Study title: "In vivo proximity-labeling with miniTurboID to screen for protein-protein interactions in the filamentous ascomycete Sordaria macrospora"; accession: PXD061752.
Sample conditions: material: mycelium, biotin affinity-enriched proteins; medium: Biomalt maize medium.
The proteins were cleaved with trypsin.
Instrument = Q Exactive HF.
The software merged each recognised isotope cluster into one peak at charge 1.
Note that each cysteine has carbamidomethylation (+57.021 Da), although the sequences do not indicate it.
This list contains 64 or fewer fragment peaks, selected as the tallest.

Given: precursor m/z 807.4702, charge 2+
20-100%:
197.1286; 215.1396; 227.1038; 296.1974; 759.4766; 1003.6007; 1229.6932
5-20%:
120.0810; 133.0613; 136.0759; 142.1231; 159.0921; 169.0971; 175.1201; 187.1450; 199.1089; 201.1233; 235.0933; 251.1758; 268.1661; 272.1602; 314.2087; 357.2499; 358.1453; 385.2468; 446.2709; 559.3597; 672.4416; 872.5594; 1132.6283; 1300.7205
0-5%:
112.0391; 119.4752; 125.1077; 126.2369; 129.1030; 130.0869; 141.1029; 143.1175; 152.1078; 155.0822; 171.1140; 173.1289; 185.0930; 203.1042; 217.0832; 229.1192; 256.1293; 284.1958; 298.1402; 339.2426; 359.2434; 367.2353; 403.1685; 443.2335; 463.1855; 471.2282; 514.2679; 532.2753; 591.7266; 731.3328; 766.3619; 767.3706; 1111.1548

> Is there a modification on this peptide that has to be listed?
None.

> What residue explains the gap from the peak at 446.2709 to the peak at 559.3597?
The match is leucine or isoleucine (L/I): gap 113.0888, residue mass 113.0841.

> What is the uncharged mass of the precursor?
Evaluating 2 × (m/z − 1.00728) gives 1612.926 Da.

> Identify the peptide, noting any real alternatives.
* LTVAPEMLSLLSALR: 99%

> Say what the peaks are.
internal AP-CO at 141.1029; internal VA-CO at 143.1175; internal AP at 169.0971; internal VA at 171.1140; internal TV-CO at 173.1289; y1 at 175.1201; a2 at 187.1450; b2-H2O at 197.1286; internal PE-CO at 199.1089; internal TV at 201.1233; b2 at 215.1396; internal PE at 227.1038; internal VAP at 268.1661; internal TVA at 272.1602; b3-H2O at 296.1974; internal APE at 298.1402; b3 at 314.2087; a4 at 357.2499; internal PEM at 358.1453; y3 at 359.2434; b4-H2O at 367.2353; b4 at 385.2468; y4 at 446.2709; internal PEML at 471.2282; y5 at 559.3597; y6 at 672.4416; y7 at 759.4766; y8 at 872.5594; y9 at 1003.6007; y10 at 1132.6283; y11 at 1229.6932; y12 at 1300.7205

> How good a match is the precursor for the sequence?
+2.2 ppm, based on a calculated m/z of 807.4684.

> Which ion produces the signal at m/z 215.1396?
The ion b2 gives the peak at m/z 215.1396; it corresponds to the first 2 residues (LT), charge 1+.

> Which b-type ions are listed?
b2, b3 and b4.

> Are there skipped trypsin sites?
No, none.